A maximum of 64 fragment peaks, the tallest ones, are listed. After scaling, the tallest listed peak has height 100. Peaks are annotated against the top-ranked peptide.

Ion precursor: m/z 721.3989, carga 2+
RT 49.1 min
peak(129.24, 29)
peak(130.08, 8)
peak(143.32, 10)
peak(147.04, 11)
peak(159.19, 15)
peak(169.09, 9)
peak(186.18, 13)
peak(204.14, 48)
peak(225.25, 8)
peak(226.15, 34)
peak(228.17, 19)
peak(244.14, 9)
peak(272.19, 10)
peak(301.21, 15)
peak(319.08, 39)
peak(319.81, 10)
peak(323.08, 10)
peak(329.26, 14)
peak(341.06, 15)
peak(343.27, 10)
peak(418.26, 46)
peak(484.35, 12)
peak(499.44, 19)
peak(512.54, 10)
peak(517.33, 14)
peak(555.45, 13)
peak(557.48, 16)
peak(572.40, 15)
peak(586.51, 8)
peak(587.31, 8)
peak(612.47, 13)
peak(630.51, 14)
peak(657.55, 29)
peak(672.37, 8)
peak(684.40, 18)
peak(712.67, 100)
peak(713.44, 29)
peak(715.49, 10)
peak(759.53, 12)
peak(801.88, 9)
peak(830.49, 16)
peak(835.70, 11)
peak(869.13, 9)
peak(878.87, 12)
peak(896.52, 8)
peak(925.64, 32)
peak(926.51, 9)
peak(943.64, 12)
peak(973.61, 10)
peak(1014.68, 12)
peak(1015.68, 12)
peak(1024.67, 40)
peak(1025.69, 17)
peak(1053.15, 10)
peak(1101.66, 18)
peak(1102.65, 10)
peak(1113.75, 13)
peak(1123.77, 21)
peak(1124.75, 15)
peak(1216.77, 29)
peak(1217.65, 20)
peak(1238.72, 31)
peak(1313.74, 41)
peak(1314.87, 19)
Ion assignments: 147.04 -> y1 | 204.14 -> y2 | 319.08 -> y3 | 418.26 -> y4 | 517.33 -> y5 | 630.51 -> y6 | 759.53 -> y7 | 830.49 -> y8 | 943.64 -> y9 | 1014.68 -> y10 | 1101.66 -> y11 | 1216.77 -> y12 | 1313.74 -> y13 | 657.55 -> y13 2+ | 226.15 -> b2 | 612.47 -> b6 | 925.64 -> b9 | 1024.67 -> b10 | 1123.77 -> b11 | 1238.72 -> b12 | 129.24 -> y1-H2O | 186.18 -> y2-H2O | 301.21 -> y3-H2O | 712.67 -> parent-H2O 2+ | 926.51 -> b9 isotope | 1025.69 -> b10 isotope | 1102.65 -> y11 isotope | 1124.75 -> b11 isotope | 1217.65 -> y12 isotope | 1314.87 -> y13 isotope
ID: KPDSAIAEIVVDGK (confidence 0.99)
Molecular formula: C63H108N16O22
Theoretical neutral mass: 1440.7824 Da
Share of listed intensity explained: 65%
Bonds covered: 13 of 13
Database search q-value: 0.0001
Observed mass: 1440.783 Da
Order taken from the database: none

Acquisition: The sample is from Methylorubrum extorquens PA1. The sample: strain: PA1; material: bacterial cells. Digest: trypsin. Which instrument and fragmentation? Orbitrap Fusion and HCD. MS2 resolution: low (0.5 m/z tolerance).